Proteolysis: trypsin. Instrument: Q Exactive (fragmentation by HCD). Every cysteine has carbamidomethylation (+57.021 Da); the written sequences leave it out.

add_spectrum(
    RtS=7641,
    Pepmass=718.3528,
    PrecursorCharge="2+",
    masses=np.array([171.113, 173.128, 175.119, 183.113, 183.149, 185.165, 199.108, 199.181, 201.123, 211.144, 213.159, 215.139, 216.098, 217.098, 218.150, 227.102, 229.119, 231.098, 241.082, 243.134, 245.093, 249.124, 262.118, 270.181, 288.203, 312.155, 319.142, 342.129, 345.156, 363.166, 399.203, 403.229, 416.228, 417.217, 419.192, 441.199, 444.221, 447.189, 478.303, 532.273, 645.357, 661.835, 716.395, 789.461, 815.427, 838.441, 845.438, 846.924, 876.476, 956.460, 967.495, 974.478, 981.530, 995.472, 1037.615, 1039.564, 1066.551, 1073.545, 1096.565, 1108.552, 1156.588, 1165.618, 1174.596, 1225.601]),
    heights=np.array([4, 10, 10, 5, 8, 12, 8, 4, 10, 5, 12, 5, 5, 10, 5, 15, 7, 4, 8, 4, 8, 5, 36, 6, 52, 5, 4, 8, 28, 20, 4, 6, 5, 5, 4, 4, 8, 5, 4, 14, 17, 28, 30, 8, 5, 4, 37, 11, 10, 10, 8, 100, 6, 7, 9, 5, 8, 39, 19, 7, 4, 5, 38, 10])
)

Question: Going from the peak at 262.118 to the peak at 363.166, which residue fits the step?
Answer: A gap of 101.048 fits threonine (T), residue mass 101.048.

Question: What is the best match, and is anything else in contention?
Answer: FNTVEEAIEDIR
Estimated confidence: 0.90

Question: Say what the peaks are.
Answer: int TV-CO = 173.128; y1 = 175.119; int TV-H2O = 183.113; int TV = 201.123; int IE-CO = 215.139; int NT = 216.098; int VE = 229.119; int IE = 243.134; b2-NH3 = 245.093; b2 = 262.118; y2 = 288.203; b3-H2O = 345.156; b3 = 363.166; y3 = 403.229; b4-H2O = 444.221; y4 = 532.273; y5 = 645.357; y6 = 716.395; y7 = 845.438; y8-H2O = 956.460; y8 = 974.478; y9 = 1073.545; y10-H2O = 1156.588; y10 = 1174.596

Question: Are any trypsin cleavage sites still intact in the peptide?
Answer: The peptide contains none.